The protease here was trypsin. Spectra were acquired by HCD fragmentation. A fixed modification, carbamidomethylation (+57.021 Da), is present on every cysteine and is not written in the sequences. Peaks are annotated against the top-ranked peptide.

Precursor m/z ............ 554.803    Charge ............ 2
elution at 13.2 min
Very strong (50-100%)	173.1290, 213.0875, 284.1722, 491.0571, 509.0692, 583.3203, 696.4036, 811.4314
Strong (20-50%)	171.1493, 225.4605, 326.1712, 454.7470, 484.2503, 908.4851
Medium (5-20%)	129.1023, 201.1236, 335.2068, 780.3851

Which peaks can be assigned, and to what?
284.1722 = y2 +HK, 484.2503 = y4 +AE, 583.3203 = y5 +V, 811.4314 = y7 +DI, 908.4851 = y8 +P, 454.7470 = y8²⁺, 201.1236 = b2 +LS, 129.1023 = y1-H2O, 173.1290 = a2, 213.0875 = int(PD), 326.1712 = int(PDI)

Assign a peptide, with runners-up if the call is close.
LSPDIVAEHK (99%)

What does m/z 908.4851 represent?
The ion y8 accounts for m/z 908.4851: the last 8 residues (PDIVAEHK), charge 1+.

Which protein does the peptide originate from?
NAD(P)H dehydrogenase [quinone] 1 (Nqo1, Q64669), residues 81 to 90.

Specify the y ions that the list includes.
y2, y4, y5, y7 and y8.